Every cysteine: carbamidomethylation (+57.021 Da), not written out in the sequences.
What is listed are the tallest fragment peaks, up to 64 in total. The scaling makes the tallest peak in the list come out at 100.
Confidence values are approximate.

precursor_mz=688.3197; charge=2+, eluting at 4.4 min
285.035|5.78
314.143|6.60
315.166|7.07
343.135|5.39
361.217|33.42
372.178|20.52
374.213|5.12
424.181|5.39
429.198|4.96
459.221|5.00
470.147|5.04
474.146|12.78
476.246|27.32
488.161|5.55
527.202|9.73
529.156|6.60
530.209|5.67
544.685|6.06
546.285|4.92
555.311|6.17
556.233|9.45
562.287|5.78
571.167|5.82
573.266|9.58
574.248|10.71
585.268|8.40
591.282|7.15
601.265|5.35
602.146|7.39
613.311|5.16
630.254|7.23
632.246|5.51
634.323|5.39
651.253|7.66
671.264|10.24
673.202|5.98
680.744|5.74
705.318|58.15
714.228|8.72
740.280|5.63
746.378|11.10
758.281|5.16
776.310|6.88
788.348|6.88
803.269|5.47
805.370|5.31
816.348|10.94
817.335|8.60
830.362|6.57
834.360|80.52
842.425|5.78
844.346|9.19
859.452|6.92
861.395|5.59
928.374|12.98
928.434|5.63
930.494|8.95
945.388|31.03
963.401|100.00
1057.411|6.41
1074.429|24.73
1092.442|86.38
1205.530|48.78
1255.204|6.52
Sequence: AVIEEENDDSVR
Confidence in the match: 99%
Close rivals: none close
Precursor error: -1.1 ppm | Cleavages seen: 7 of 11 | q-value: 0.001 | Protein: Protein SRL3 (SRL3, P36167) | Neutral mass: 1374.625 Da
Peak identities:
361.22 y_3
372.18 int IEE
459.22 y_4-17
474.15 int ENDD
476.25 y_4
488.16 int EEND
573.27 y_5-18
574.25 y_5-17
705.32 y_6
816.35 y_7-18
817.34 y_7-17
834.36 y_7
945.39 y_8-18
963.40 y_8
1074.43 y_9-18
1092.44 y_9
1205.53 y_10

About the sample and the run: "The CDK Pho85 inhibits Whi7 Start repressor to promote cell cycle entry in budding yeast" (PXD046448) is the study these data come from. The sample was obtained from Saccharomyces cerevisiae. Conditions of this sample: genotype: wild type; method: TiO2 phospho enrichment, timsTOF Flex ddaPASEF. The proteins had been digested by trypsin.